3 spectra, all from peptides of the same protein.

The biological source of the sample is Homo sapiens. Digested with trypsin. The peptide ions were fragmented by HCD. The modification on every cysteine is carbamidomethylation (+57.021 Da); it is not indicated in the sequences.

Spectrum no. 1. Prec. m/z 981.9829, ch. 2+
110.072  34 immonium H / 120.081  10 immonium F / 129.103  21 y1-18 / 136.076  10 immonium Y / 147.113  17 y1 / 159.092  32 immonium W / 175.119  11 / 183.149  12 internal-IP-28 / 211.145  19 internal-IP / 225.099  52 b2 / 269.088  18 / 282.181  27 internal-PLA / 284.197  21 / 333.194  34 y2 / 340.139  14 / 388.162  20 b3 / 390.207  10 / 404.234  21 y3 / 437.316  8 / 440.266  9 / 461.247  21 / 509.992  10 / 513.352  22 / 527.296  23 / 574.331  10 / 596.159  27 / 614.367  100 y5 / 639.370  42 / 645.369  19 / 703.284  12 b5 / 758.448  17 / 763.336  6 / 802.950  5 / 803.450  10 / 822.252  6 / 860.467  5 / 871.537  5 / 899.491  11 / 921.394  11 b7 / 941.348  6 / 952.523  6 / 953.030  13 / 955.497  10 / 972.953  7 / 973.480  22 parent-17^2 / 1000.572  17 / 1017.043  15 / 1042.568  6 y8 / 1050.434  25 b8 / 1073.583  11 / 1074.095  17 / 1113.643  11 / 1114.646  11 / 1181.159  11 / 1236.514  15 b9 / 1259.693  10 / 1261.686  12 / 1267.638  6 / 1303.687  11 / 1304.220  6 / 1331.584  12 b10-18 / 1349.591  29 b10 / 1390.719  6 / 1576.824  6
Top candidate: HSYWEFAEWIPLAWK - 0.99

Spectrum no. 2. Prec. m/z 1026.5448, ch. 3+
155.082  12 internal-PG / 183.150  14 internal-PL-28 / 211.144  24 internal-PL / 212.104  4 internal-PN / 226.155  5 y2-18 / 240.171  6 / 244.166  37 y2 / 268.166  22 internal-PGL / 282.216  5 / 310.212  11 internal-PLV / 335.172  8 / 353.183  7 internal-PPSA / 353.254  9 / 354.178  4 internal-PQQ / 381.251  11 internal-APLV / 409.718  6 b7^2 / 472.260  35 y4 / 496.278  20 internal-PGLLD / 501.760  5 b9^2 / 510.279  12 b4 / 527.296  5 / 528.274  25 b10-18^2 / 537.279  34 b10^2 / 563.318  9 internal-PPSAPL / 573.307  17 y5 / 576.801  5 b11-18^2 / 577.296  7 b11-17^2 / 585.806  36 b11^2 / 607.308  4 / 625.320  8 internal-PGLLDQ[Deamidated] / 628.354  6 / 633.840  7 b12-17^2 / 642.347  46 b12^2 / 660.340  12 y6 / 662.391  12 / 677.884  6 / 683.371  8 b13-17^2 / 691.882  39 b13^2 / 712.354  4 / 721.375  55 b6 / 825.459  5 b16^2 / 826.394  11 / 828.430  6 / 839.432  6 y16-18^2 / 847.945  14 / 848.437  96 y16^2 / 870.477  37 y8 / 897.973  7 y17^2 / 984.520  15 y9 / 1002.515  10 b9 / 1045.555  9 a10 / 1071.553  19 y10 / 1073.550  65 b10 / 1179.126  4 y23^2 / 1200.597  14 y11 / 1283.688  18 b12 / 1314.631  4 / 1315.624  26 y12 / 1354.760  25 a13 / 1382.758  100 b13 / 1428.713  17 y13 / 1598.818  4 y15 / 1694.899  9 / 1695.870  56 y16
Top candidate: RPQQPNPPSAPLVPGLLDQ[Deamidated]SNPLSTPMPK - 0.98

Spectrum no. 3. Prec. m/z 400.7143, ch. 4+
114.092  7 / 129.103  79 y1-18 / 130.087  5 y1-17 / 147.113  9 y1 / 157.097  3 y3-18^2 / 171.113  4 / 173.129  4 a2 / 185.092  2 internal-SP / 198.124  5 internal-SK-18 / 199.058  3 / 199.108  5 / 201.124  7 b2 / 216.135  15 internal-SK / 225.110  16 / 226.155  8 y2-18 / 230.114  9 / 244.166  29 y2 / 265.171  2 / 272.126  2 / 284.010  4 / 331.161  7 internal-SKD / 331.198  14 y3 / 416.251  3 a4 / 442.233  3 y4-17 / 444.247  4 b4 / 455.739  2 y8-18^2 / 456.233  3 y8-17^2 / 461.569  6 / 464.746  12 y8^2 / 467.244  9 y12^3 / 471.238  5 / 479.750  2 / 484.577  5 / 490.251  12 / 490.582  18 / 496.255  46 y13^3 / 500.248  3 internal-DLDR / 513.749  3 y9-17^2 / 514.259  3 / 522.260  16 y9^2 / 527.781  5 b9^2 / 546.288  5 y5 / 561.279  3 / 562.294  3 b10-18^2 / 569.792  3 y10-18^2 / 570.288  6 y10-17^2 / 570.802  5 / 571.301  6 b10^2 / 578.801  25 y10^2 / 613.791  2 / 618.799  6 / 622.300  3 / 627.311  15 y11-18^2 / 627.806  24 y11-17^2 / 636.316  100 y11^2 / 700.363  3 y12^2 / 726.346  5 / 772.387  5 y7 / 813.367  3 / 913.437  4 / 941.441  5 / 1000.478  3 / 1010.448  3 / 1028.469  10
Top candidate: LSKDLDRPESQSPK - 0.99

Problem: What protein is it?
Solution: General transcription factor 3C polypeptide 2 (GTF3C2, Q8WUA4).

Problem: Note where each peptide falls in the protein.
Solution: RPQQPNPPSAPLVPGLLDQSNPLSTPMPK (113-141), LSKDLDRPESQSPK (156-169), HSYWEFAEWIPLAWK (322-336).

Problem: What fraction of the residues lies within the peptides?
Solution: They account for 58 of the protein's 911 residues (6%).